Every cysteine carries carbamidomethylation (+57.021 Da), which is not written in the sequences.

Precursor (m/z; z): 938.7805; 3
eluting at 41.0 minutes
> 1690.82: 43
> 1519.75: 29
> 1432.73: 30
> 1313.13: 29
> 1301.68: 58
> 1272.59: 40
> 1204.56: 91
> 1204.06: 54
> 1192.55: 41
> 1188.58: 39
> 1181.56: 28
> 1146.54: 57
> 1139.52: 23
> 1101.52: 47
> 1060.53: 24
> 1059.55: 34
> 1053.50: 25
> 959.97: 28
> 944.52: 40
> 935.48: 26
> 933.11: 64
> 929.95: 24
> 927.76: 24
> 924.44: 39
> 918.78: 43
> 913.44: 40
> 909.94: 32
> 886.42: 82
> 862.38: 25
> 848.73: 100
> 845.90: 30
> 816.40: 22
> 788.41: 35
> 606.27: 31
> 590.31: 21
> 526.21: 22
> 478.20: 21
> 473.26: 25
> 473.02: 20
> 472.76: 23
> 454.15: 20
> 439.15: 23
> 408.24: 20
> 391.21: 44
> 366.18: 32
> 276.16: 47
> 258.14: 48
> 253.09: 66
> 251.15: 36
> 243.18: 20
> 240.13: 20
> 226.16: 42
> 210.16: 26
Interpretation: R[Deamidated]LHDGESTVQGNSMLEDRPTSNLEK (prob. 99%)
PTMs: citrullination on R1 | Molecular formula: C114H188N36O45S | Monoisotopic mass: 2813.3250 Da | Precursor mass error: -1.9 ppm | Share of listed intensity explained: 67% | Bond coverage: 17 of 24 | Species: Homo sapiens | Residues the ladder does not order: G5-E6, S7-V9, P19-T20, S21-L23, E24-K25
Interpreted peaks: a2 = 243.18 | int. LH = 251.15 | int. HD = 253.09 | y2-H2O = 258.14 | y2 = 276.16 | int. LHD = 366.18 | b3-NH3 = 391.21 | b3 = 408.24 | int. HDGE = 439.15 | y8++ = 472.76 | y8++ M+1 = 473.26 | y5 = 590.31 | y7 = 788.41 | y15++ = 845.90 | y23+++ = 848.73 | y24+++ = 886.42 | y16++ = 909.94 | p-NH3+++ = 933.11 | y8 = 944.52 | y19++ = 1053.50 | y9 = 1059.55 | y21++ = 1146.54 | b11 = 1181.56 | y10 = 1188.58 | y22++ = 1204.06 | b22-H2O++ = 1204.56 | y23++ = 1272.59 | y11 = 1301.68 | y12 = 1432.73 | y13 = 1519.75 | y15 = 1690.82

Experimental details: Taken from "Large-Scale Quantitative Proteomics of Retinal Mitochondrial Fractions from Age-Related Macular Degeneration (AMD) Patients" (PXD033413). The sample originates from Homo sapiens. Sample conditions: material: retinal pigment epithelium, organelle-enriched fraction; clinical group: no AMD (Minnesota Grading System stage 1). enzyme=trypsin. Mass spectrometer used: Orbitrap Fusion Lumos.